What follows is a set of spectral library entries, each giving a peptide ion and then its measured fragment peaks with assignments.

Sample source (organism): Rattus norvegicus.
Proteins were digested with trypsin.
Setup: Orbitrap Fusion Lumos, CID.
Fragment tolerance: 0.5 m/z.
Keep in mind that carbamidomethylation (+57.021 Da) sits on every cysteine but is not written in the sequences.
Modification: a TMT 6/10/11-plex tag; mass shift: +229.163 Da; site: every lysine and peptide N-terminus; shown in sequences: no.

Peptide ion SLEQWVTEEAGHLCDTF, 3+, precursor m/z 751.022
364.18	6	y3-H2O
376.29	10	?
486.89	6	?
537.37	6	?
542.24	5	y4
599.16	6	?
617.60	5	?
635.10	7	?
641.82	6	?
652.86	10	?
655.26	5	y5
655.97	9	?
666.03	7	?
680.90	6	?
684.42	5	?
685.25	11	?
686.70	6	?
687.45	7	b4
688.78	6	?
690.00	15	y12++
696.08	100	?
701.70	12	b10++
702.41	5	?
703.51	5	?
705.87	5	?
706.75	5	?
708.47	6	?
713.52	19	?
717.97	12	?
723.76	6	?
727.83	5	?
729.77	12	?
730.55	6	?
733.09	14	?
735.37	6	?
737.12	6	?
738.99	21	?
739.81	5	?
741.96	10	?
763.95	5	?
785.20	8	?
798.90	18	b12++
799.58	11	?
822.82	25	?
823.84	5	?
831.30	5	?
839.74	6	?
846.51	21	?
847.31	11	?
849.33	8	y7
855.57	39	b13++
862.54	6	?
870.25	8	?
872.76	6	?
873.56	14	b5
913.34	13	?
918.02	6	?
935.56	70	b14++
972.56	8	b6
992.97	36	b15++
993.61	7	?
1034.48	10	b16-H2O++
1043.61	61	b16++
1114.64	5	?
Chance of being right: 0.99